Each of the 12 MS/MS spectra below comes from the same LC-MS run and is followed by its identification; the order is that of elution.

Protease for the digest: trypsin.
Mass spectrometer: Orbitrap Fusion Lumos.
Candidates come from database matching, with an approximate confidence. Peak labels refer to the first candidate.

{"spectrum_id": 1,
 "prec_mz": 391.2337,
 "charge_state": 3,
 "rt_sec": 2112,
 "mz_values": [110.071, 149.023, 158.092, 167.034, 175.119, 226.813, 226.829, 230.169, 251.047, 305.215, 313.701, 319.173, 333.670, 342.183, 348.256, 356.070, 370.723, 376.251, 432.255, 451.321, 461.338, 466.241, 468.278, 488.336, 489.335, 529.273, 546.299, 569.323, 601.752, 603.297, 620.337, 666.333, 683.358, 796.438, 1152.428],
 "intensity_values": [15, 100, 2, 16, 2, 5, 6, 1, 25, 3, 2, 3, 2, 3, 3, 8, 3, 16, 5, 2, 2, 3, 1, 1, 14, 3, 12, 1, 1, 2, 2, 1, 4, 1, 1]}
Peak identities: 175.119 y1 +R, 319.173 y3 +SG, 432.255 y4 +L, 546.299 y5 +N, 683.358 y6 +H, 342.183 y6++, 796.438 y7 +I, 376.251 b1 +[TMTpro]-A, 489.335 b2 +I, 313.701 b3++ +H, 370.723 b4++ +N, 158.092 y1-NH3, 529.273 y5-NH3, 666.333 y6-NH3, 333.670 y6-NH3++, 348.256 a1, 461.338 a2, 110.071 imm H, 305.215 intact tag
Possible sequences:
1. [TMTpro]-AIHNLSGR (0.99)
Mass error: -0.1 ppm
Order not fixed by the main ion series: S6-G7

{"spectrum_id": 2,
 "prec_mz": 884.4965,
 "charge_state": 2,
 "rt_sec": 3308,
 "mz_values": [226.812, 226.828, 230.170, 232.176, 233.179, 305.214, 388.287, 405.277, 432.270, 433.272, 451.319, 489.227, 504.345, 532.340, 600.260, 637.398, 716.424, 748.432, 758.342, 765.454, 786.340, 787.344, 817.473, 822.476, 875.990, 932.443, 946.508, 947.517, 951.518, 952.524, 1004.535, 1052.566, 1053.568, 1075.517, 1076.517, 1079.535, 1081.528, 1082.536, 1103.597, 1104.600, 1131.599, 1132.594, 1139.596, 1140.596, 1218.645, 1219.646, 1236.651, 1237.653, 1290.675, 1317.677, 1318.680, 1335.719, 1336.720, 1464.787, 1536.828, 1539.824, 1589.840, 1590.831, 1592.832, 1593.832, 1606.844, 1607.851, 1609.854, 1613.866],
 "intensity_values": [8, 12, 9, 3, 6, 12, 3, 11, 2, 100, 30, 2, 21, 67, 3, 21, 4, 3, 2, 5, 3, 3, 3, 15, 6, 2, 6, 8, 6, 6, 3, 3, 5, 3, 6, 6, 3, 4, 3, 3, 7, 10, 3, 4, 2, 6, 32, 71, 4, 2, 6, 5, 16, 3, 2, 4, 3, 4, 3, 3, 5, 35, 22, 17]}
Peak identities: 451.319 y1 +K[TMTpro], 637.398 y2 +W, 765.454 y3 +Q, 822.476 y4 +G, 951.518 y5 +E, 1052.566 y6 +T, 1139.596 y7 +S, 1236.651 y8 +P, 1335.719 y9 +V, 433.272 b1 +[TMTpro]-Q, 532.340 b2 +V, 716.424 b4 +PS, 817.473 b5 +T, 946.508 b6 +E, 1131.599 b8 +GQ, 1317.677 b9 +W, 748.432 y3-NH3, 1218.645 y8-H2O, 405.277 a1, 504.345 a2, 1103.597 a8, 875.990 p-NH3++, 600.260 int(PSTEGQ), 305.214 intact tag, 947.517 b6 13C, 952.524 y5 13C, 1104.600 a8 13C, 1132.594 b8 13C, 1140.596 y7 13C
Possible sequences:
1. [TMTpro]-QVPSTEGQWK[TMTpro] (0.99)
Mass error: -1.6 ppm
Order not fixed by the main ion series: none

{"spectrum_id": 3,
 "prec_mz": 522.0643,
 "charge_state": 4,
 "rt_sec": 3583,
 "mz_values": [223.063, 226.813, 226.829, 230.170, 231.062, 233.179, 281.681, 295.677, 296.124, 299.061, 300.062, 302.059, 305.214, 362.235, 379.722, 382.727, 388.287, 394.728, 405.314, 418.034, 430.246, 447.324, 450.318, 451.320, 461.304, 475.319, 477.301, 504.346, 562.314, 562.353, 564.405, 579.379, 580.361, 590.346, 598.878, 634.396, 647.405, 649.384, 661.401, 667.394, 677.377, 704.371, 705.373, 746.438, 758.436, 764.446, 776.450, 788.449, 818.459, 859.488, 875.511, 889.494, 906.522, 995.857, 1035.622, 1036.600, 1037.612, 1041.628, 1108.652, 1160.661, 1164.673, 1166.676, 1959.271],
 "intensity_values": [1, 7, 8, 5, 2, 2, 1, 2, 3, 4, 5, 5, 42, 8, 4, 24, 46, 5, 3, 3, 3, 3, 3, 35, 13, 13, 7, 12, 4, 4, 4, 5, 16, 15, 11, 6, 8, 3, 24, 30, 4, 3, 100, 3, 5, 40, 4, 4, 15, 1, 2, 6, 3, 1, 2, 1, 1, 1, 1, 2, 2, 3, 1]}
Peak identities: 451.320 y1 +K[TMTpro], 580.361 y2 +E, 667.394 y3 +S, 764.446 y4 +P, 382.727 y4++, 598.878 y5++ +K[TMTpro], 634.396 y6++ +A, 362.235 b1 +[TMTpro]-G, 475.319 b2 +L, 590.346 b3 +D, 705.373 b4 +D, 818.459 b5 +L, 889.494 b6 +A, 661.401 b7++ +K[TMTpro], 281.681 y2-H2O++, 649.384 y3-H2O, 746.438 y4-H2O, 447.324 a2, 562.353 a3, 677.377 a4, 231.062 int(DD), 504.346 int(AK[TMTpro]), 305.214 intact tag
Possible sequences:
1. [TMTpro]-GLDDLAK[TMTpro]PSEK[TMTpro] (0.99)
Mass error: -0.9 ppm
Order not fixed by the main ion series: none

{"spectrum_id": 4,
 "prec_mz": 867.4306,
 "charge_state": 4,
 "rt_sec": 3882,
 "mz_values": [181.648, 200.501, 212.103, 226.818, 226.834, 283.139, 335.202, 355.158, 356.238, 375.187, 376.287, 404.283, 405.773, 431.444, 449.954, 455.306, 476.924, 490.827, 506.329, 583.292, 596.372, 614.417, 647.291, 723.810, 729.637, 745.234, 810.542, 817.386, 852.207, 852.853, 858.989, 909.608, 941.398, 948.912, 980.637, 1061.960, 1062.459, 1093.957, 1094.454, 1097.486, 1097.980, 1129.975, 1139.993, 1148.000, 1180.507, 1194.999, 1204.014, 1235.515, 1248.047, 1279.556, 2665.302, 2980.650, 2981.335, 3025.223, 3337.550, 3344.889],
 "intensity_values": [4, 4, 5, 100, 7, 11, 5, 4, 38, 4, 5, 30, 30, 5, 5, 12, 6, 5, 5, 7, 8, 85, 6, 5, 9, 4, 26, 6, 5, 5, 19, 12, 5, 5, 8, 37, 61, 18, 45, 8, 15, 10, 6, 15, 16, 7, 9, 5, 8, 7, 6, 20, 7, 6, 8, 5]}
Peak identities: 647.291 y6, 723.810 y13++, 852.853 y15++ +EE, 1093.957 y19++, 729.637 y19+++, 1279.556 y23++, 404.283 b1 +[TMTpro]-V, 614.417 b3 +PL, 810.542 b5 +PV, 909.608 b6 +V, 980.637 b7 +A, 583.292 y6-CH4SO, 1061.960 y19-CH4SO++, 1235.515 y22-NH3++, 376.287 a1, 355.158 int(PEQ), 1062.459 y19-CH4SO++ 13C, 1094.454 y19++ 13C
Possible sequences:
1. [TMTpro]-VPLPVVAQTAPEQQEENNADNRDNGGM[Oxidation]PR (0.90)
Mass error: +1.9 ppm
Order not fixed by the main ion series: P2-L3, P4-V5, Q8-A10, P11-Q14, N17-D23, N24-R29

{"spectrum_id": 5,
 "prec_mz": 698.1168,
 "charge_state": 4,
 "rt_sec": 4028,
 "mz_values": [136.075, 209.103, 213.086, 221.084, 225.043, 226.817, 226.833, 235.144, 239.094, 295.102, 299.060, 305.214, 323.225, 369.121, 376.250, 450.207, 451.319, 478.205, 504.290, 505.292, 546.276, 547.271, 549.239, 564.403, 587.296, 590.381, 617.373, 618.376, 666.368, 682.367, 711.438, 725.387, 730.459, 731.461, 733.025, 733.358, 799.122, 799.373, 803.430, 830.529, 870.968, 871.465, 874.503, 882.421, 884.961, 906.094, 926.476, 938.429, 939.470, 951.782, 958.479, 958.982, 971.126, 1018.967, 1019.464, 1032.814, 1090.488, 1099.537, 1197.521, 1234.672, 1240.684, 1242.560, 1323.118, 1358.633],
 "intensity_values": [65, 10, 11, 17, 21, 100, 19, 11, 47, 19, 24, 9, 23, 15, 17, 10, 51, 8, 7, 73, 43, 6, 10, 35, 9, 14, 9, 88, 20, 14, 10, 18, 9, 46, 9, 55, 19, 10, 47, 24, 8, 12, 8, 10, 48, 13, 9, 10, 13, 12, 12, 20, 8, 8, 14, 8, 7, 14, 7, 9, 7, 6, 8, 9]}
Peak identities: 451.319 y1 +K[TMTpro], 564.403 y2 +L, 711.438 y3 +M[Oxidation], 874.503 y4 +Y, 725.387 b10++, 803.430 b12++ +VG, 884.961 b13++ +Y, 958.479 b14++ +M[Oxidation], 136.075 imm Y, 305.214 intact tag, 958.982 b14++ 13C
Possible sequences:
1. [TMTpro]-TGEQFERPVTVGYM[Oxidation]YM[Oxidation]LK[TMTpro] (0.90)
Mass error: -1.6 ppm
Order not fixed by the main ion series: T1-T10, V11-G12

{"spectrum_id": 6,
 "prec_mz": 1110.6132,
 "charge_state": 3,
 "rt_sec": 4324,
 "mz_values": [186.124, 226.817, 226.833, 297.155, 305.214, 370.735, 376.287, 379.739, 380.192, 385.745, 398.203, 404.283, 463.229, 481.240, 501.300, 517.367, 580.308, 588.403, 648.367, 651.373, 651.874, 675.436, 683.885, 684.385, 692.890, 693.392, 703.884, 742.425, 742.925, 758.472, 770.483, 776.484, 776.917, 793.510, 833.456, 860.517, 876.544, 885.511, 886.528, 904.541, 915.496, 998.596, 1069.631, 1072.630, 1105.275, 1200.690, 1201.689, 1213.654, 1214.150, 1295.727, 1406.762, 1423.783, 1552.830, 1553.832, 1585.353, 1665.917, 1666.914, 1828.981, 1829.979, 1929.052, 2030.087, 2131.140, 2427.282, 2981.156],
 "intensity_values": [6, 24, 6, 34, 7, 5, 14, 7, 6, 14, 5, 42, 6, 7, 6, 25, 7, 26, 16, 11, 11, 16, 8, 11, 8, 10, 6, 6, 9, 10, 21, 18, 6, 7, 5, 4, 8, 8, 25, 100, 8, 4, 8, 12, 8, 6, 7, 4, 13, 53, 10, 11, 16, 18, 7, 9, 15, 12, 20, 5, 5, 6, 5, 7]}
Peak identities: 770.483 y3 +YK[TMTpro]R, 385.745 y3++, 885.511 y4 +D, 998.596 y5 +I, 1069.631 y6 +A, 1295.727 y8 +PE, 648.367 y8++, 1423.783 y9 +Q, 1552.830 y10 +E, 776.917 y10++, 1665.917 y11 +L, 833.456 y11++, 1828.981 y12 +Y, 1213.654 y18++, 404.283 b1 +[TMTpro]-V, 517.367 b2 +I, 588.403 b3 +A, 675.436 b4 +S, 776.484 b5 +T, 904.541 b6 +Q, 1072.630 b8 +PA, 1200.690 b9 +Q, 1406.762 y9-NH3, 703.884 y9-NH3++, 758.472 b5-H2O, 886.528 b6-H2O, 376.287 a1, 876.544 a6, 297.155 int(QPA), 398.203 int(TQPA), 305.214 intact tag, 1201.689 b9 13C, 1553.832 y10 13C, 1666.914 y11 13C, 1829.979 y12 13C
Possible sequences:
1. [TMTpro]-VIASTQPAQTTVYLEQPEAIDYK[TMTpro]R (0.99)
Mass error: +0.4 ppm
Order not fixed by the main ion series: P7-A8, T10-V12, P17-E18, Y22-R24

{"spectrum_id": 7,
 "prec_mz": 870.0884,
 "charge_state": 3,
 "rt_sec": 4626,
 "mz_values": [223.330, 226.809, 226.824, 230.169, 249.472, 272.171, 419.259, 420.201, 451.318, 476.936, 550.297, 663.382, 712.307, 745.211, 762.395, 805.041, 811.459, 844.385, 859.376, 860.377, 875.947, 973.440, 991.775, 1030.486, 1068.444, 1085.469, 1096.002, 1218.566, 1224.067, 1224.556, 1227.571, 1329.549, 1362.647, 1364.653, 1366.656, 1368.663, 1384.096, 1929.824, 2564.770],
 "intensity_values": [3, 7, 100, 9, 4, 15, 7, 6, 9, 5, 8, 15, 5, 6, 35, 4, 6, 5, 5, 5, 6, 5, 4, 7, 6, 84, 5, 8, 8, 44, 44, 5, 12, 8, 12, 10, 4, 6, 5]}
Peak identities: 420.201 y3 +NMR, 712.307 y5 +YE, 859.376 y6 +F, 1085.469 y8 +PE, 1329.549 y10 +ED, 973.440 y15++, 419.259 b1 +[TMTpro]-N, 550.297 b2 +M, 663.382 b3 +L, 762.395 b10++, 1068.444 y8-NH3, 860.377 y6 13C
Possible sequences:
1. [TMTpro]-NMLPSLYREDPEFYENMR (0.90)
Mass error: +0.4 ppm
Order not fixed by the main ion series: P4-R8, E9-D10, P11-E12, Y14-E15, N16-R18

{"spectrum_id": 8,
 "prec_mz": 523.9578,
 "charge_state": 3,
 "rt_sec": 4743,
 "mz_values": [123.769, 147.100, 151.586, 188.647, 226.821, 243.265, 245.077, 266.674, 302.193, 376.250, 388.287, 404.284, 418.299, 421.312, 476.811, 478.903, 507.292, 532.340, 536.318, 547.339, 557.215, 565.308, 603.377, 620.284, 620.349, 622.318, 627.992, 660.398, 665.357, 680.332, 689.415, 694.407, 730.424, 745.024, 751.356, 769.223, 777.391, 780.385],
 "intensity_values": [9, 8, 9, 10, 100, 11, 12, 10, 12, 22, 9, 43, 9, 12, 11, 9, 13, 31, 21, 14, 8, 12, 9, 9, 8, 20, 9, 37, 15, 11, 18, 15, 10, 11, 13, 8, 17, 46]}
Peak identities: 565.308 y5, 680.332 y6 +D, 777.391 y7 +P, 418.299 b1 +[TMTpro]-L, 547.339 b2 +E, 694.407 b3 +F
Possible sequences:
1. [TMTpro]-LEFVPDGGLYR (0.90)
Mass error: -0.5 ppm
Order not fixed by the main ion series: G7-R11

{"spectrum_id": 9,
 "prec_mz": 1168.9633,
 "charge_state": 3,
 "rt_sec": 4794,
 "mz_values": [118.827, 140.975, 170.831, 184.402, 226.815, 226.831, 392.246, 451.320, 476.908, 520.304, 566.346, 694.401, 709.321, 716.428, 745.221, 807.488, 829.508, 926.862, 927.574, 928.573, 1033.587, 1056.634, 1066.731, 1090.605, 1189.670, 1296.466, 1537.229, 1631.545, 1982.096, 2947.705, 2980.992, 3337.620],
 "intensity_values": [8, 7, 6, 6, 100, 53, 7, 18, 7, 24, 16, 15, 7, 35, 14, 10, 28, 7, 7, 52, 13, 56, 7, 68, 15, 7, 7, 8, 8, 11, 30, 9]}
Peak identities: 451.320 y1 +K[TMTpro], 566.346 y2 +D, 694.401 y3 +Q, 807.488 y4 +I, 1033.587 y6 +PE, 1090.605 y7 +G, 1189.670 y8 +V, 392.246 b1 +[TMTpro]-S, 520.304 b2 +Q, 716.428 b4 +PV, 829.508 b5 +L, 928.573 b6 +V, 1056.634 b7 +Q
Possible sequences:
1. [TMTpro]-SQPVLVQPGQTGAM[Oxidation]NSTLWVGPEIQDK[TMTpro] (0.98)
Mass error: +2.9 ppm
Order not fixed by the main ion series: P3-V4, P8-W19, P22-E23

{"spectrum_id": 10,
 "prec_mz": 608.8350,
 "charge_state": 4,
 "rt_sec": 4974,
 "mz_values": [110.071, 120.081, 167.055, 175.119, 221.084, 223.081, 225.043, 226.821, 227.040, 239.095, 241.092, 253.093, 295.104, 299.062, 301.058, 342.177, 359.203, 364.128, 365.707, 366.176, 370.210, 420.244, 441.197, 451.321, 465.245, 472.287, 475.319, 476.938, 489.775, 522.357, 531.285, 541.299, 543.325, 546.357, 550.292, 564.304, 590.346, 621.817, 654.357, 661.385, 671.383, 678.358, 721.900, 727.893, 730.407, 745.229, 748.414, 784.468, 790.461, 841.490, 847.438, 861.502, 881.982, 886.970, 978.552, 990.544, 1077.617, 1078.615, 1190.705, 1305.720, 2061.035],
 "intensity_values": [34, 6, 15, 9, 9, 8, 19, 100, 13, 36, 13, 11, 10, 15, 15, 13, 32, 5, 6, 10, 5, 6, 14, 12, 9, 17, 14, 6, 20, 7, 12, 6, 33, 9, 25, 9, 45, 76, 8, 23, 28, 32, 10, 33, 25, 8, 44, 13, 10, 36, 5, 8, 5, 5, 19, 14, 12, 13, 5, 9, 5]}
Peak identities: 175.119 y1 +R, 359.203 y3 +PS, 472.287 y4 +L, 543.325 y5 +A, 671.383 y6 +Q, 784.468 y7 +L, 841.490 y8 +G, 978.552 y9 +H, 489.775 y9++, 1077.617 y10 +V, 1190.705 y11 +I, 1305.720 y12 +D, 721.900 y13++ +H, 475.319 b2 +[TMTpro]-GL, 590.346 b3 +D, 661.385 b4 +A, 748.414 b5 +S, 861.502 b6 +I, 990.544 b7 +E, 564.304 b8++ +H, 621.817 b9++ +D, 678.358 b10++ +I, 727.893 b11++ +V, 531.285 b12+++ +H, 550.292 b13+++ +G, 654.357 b16+++ +LQA, 342.177 y3-NH3, 730.407 b5-H2O, 253.093 int(HD), 366.176 int(HDI), 370.210 int(GLQA), 465.245 int(HDIV), 110.071 imm H, 1078.615 y10 13C
Possible sequences:
1. [TMTpro]-GLDASIEHDIVHGLQALPSR (0.99)
Mass error: -1.4 ppm
Order not fixed by the main ion series: G1-L2, P18-S19

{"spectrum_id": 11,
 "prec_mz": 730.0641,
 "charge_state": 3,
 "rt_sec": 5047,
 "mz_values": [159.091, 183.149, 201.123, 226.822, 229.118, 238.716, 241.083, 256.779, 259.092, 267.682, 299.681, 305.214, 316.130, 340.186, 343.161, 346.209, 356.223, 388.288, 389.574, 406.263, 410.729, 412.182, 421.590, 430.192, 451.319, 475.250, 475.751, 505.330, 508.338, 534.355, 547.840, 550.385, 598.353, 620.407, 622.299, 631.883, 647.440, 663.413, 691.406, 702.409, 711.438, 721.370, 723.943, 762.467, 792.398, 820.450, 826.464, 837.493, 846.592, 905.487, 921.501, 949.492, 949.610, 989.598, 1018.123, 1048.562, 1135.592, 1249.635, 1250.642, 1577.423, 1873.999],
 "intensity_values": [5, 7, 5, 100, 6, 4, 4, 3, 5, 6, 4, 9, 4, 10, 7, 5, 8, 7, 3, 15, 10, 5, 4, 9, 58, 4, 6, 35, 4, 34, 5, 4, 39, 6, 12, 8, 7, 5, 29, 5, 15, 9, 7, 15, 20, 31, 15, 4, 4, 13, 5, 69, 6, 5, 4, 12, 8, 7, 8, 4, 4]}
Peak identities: 451.319 y1 +K[TMTpro], 598.353 y2 +M[Oxidation], 299.681 y2++, 711.438 y3 +I, 356.223 y3++, 826.464 y4 +D, 406.263 b1 +[TMTpro]-T, 505.330 b2 +V, 691.406 b3 +W, 820.450 b4 +E, 949.492 b5 +E, 1048.562 b6 +V, 1135.592 b7 +S, 1249.635 b9 +GG, 534.355 y2-CH4SO, 267.682 y2-CH4SO++, 647.440 y3-CH4SO, 762.467 y4-CH4SO, 989.598 y7-CH4SO, 663.413 a3, 921.501 a5, 201.123 int(EV-CO), 229.118 int(EV), 241.083 int(EE-H2O), 259.092 int(EE), 316.130 int(WE), 343.161 int(GGLD), 159.091 imm W, 305.214 intact tag, 1250.642 b9 13C
Possible sequences:
1. [TMTpro]-TVWEEVSGGLDIM[Oxidation]K[TMTpro] (0.99)
Mass error: -1.7 ppm
Order not fixed by the main ion series: none

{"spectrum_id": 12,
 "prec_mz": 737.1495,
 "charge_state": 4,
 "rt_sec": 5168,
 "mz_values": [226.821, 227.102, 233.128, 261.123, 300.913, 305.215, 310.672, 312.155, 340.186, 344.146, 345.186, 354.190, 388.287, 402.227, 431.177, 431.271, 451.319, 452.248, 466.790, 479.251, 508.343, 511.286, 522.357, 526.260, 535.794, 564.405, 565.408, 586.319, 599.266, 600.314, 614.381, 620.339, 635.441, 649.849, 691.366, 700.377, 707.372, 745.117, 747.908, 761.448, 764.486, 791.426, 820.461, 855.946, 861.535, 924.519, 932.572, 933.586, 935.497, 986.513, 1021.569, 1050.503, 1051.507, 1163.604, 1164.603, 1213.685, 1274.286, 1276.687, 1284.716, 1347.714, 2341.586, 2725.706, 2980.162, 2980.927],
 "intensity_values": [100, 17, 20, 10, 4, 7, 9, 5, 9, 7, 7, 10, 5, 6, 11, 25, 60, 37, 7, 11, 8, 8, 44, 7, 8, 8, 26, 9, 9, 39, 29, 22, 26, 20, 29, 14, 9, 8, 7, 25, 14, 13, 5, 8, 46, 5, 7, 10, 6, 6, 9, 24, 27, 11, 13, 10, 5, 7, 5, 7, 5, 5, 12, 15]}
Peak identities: 451.319 y1 +K[TMTpro], 614.381 y2 +Y, 761.448 y3 +F, 924.519 y4 +Y, 1021.569 y5 +P, 511.286 y5++, 479.251 b6++, 535.794 b7++ +L, 600.314 b8++ +E, 649.849 b9++ +V, 700.377 b10++ +T, 691.366 b10-H2O++, 747.908 b11-H2O++, 791.426 b12-H2O++, 855.946 b13-H2O++, 344.146 int(IDD), 305.215 intact tag
Possible sequences:
1. [TMTpro]-AIDDHTLEVTLSEPVPYFYK[TMTpro] (0.99)
Mass error: -1.0 ppm
Order not fixed by the main ion series: A1-T6, L11-V15
Likely interfering peptide: [TMTpro]-M[Oxidation]PASLDDLLAPELAK[TMTpro], 3+, precursor 736.75. Ions: 522.357 y2, 620.339 b3, 635.441 y3, 707.372 b4, 764.486 y4, 861.535 y5, 932.572 y6, 1050.503 b7, 1347.714 b10